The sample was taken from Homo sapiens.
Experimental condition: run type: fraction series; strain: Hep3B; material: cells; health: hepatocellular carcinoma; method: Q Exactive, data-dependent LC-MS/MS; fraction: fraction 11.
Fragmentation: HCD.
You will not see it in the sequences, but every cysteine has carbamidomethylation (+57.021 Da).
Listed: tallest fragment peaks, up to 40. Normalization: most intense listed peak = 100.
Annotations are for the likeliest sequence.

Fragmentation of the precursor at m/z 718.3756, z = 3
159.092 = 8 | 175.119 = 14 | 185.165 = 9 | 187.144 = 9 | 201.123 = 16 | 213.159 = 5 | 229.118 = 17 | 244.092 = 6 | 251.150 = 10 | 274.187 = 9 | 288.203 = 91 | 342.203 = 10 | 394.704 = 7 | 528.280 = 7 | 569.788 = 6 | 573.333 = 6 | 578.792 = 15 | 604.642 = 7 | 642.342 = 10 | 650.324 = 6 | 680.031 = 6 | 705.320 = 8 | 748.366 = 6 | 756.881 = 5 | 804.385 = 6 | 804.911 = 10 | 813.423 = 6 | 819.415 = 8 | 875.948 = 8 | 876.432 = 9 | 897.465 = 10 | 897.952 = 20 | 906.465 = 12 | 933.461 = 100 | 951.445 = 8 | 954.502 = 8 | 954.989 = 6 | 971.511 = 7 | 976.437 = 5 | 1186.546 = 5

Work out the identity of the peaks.
y1 +R 175.119; y2 +L 288.203; y6++ 394.704; y9++ +RPD 578.792; y12++ +IQD 756.881; y13++ +L 813.423; y14++ +W 906.465; y14+++ 604.642; y15+++ +L 642.342; y16+++ +L 680.031; b2 +DL 229.118; b3 +L 342.203; b4 +W 528.280; b14++ 875.948; b15++ +D 933.461; y9-H2O++ 569.788; y12-NH3++ 748.366; y13-NH3++ 804.911; y14-H2O++ 897.465; y14-NH3++ 897.952; a2 201.123; internal-QD 244.092; imm W 159.092

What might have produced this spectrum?
DLLWLIQDRPDRDNDLR
How sure: 0.99